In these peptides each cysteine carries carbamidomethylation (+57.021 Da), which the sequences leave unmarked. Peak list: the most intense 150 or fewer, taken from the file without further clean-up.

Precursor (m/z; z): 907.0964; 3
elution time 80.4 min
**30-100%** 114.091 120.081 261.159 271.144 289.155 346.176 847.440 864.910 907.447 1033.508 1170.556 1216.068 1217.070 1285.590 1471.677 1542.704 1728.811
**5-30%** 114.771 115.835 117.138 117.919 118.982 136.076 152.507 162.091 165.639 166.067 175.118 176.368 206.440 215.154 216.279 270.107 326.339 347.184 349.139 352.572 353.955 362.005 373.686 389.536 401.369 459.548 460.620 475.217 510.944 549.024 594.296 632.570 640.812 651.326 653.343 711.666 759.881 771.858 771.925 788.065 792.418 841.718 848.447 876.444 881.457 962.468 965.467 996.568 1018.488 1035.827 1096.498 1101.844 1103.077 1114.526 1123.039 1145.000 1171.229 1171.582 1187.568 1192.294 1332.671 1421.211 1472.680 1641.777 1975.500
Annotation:
y1 +R 175.118
y4 +QQY 594.296
y5 2+ +V 347.184
y7 +GP 847.440
y8 +D 962.468
y9 +A 1033.508
y10 +H 1170.556
y11 +D 1285.590
y12 +W 1471.677
y13 +A 1542.704
y13 2+ 771.858
y14 +V 1641.777
y15 +S 1728.811
y15 2+ 864.910
y20 2+ 1123.039
y21 2+ +E 1187.568
y22 2+ +G 1216.068
b2 +[Acetyl]-VF 289.155
b3 +G 346.176
b4 +E 475.217
y20-NH3 2+ 1114.526
b2-H2O 271.144
a1 114.091
a2 261.159
internal-DGP 270.107
immonium F 120.081
immonium Y 136.076
y7 iso1 848.447
y12 iso1 1472.680
Candidates: {"[Acetyl]-VFGETTNSLSVAWDHADGPVQQYR": "firm"}
Calculated monoisotopic mass: 2718.2674 Da | Error: -0.0 ppm | Backbone bonds with an ion: 15 of 23 | Source protein: Collagen alpha-1(XII) chain (COL12A1, Q99715) | Protein's organism: Homo sapiens | Measured neutral mass: 2718.267 Da | Order not shown by the fragments: V1-F2, T5-L9, G18-P19, Q21-Y23

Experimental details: The sample is from Homo sapiens. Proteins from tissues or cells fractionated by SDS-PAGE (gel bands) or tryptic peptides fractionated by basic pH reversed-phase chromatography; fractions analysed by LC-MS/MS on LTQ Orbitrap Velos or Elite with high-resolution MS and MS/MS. Recorded for this sample: clinical group: histologically normal; time: adult; material: testis; extract: SDS-PAGE gel protein fractionation; method: gel fractionation, LTQ Orbitrap Elite; fraction: 03. The protease here was trypsin. Which fragmentation method? HCD.